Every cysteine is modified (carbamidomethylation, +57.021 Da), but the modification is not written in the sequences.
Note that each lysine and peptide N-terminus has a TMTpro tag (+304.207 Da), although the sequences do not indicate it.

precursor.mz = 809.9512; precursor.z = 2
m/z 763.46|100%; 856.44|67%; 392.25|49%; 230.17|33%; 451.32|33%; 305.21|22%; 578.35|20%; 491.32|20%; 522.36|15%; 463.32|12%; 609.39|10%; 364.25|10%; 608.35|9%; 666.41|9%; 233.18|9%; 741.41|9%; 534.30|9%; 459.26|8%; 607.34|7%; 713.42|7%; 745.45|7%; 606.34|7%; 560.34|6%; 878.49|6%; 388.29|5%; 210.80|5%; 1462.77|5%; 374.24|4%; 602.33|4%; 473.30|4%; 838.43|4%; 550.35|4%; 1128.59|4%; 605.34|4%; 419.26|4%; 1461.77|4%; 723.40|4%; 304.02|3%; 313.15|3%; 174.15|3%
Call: SVSYDPGSAK
Est. probability: 0.99
Also possible: none close
Error: +1.2 ppm
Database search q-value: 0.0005
Source protein: Carbonic anhydrase 3 (Ca3, P14141)
Position in protein: 48-57
Taxon: Rattus norvegicus
Peptide ends: one end was not made by the enzyme
Stretches of unproven order: none
Peak assignments: 451.32 y1, 522.36 y2, 609.39 y3, 666.41 y4, 763.46 y5, 878.49 y6, 1128.59 y8, 392.25 b1, 491.32 b2, 578.35 b3, 741.41 b4, 856.44 b5, 745.45 y5-H2O, 473.30 b2-H2O, 560.34 b3-H2O, 723.40 b4-H2O, 838.43 b5-H2O, 364.25 a1, 463.32 a2, 550.35 a3, 713.42 a4, 313.15 internal PGSA, 305.21 intact tag

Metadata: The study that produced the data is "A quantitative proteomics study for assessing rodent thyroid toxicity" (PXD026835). The sample was obtained from Rattus norvegicus. Peptides were produced with trypsin as the protease. Acquisition: HCD on Q Exactive HF.